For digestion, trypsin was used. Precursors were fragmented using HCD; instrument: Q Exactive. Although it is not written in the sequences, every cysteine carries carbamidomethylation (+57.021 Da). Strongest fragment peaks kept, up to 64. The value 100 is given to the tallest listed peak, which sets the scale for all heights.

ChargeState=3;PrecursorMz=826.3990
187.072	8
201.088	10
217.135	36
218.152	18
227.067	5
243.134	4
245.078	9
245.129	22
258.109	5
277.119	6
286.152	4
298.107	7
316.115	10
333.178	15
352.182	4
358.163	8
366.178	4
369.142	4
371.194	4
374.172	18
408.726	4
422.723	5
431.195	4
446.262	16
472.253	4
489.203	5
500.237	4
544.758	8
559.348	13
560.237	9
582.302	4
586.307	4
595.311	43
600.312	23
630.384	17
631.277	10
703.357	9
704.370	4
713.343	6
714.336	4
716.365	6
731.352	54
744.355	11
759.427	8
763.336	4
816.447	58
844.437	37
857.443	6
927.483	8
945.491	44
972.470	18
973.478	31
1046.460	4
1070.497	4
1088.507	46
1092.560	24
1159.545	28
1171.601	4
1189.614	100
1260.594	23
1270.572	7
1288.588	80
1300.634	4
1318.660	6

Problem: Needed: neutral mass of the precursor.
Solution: Result 2476.175 Da; calc: (m/z − 1.00728) × 3.

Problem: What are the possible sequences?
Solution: ERVSQMIEDAEPFEGEALLDAK
Certainty: near certain, 99%

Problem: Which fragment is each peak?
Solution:
218.152,y(2)
333.178,y(3)
446.262,y(4)
559.348,y(5)
630.384,y(6)
759.427,y(7)
816.447,y(8)
408.726,y(8) 2+
945.491,y(9)
1092.560,y(10)
1189.614,y(11)
595.311,y(11) 2+
1318.660,y(12)
286.152,b(2)
472.253,b(4)
600.312,b(5)
731.352,b(6)
366.178,b(6) 2+
844.437,b(7)
422.723,b(7) 2+
973.478,b(8)
1088.507,b(9)
544.758,b(9) 2+
1159.545,b(10)
1288.588,b(11)
927.483,y(9)-H2O
1171.601,y(11)-H2O
586.307,y(11)-H2O 2+
1300.634,y(12)-H2O
744.355,y(14)-NH3 2+
582.302,b(5)-H2O
713.343,b(6)-H2O
1070.497,b(9)-H2O
1270.572,b(11)-H2O
703.357,a(6)
1260.594,a(11)
187.072,internal DA
201.088,internal AE
217.135,internal PF-CO
227.067,internal ED-H2O
243.134,internal IE
245.078,internal ED
245.129,internal PF
258.109,internal GEA
277.119,internal FE
298.107,internal EDA-H2O
316.115,internal EDA
358.163,internal IED
371.194,internal GEAL
374.172,internal EPF
431.195,internal PFEG
489.203,internal MIED
560.237,internal PFEGE
631.277,internal PFEGEA

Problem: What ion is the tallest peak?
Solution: The peak at m/z 1189.614 belongs to y(11), i.e. the last 11 residues (PFEGEALLDAK), charge 1+.

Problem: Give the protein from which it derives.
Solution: Probable elongation factor 1-gamma 1 (At1g09640, O04487, Arabidopsis thaliana), residues 390 to 411 (other genes whose proteins hold it: 4).

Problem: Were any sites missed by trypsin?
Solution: It contains 1, located after R2.

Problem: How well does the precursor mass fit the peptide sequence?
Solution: Using the theoretical m/z of 826.4003, one obtains an error of -1.6 ppm.